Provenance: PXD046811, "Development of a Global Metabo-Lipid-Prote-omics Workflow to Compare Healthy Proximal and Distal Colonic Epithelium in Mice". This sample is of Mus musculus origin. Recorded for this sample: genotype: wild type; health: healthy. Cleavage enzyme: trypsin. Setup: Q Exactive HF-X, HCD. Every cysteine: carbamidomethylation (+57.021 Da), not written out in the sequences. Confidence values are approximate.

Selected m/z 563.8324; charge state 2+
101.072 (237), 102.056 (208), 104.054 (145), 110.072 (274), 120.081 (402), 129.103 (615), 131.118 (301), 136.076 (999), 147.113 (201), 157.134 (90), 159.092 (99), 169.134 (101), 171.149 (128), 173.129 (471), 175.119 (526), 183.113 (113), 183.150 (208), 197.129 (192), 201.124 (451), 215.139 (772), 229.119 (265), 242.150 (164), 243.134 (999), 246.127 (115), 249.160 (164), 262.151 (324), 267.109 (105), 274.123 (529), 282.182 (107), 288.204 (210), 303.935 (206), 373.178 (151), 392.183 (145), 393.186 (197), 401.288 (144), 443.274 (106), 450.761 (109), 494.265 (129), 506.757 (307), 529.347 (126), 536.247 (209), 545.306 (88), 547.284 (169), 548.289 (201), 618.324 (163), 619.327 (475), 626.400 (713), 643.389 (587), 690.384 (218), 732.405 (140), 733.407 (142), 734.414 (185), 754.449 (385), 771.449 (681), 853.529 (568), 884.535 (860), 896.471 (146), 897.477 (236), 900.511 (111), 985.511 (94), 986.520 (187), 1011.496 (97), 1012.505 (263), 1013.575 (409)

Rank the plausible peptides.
{"IEIQNQLLR": 0.99}

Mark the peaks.
immonium Q = 101.07 | immonium E = 102.06 | y1 = 175.12 | a2 = 215.14 | b2 = 243.13 | y2 = 288.20 | y3 = 401.29 | y4 = 529.35 | y5 = 643.39 | y6 = 771.45 | y7 = 884.54 | y8 = 1013.58

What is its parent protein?
Dysferlin (Dysf, Q9ESD7), residues 682 to 690.

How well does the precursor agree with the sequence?
Taking 563.8326 as the calculated m/z, the error equals -0.3 ppm.

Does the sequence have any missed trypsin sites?
No missed sites.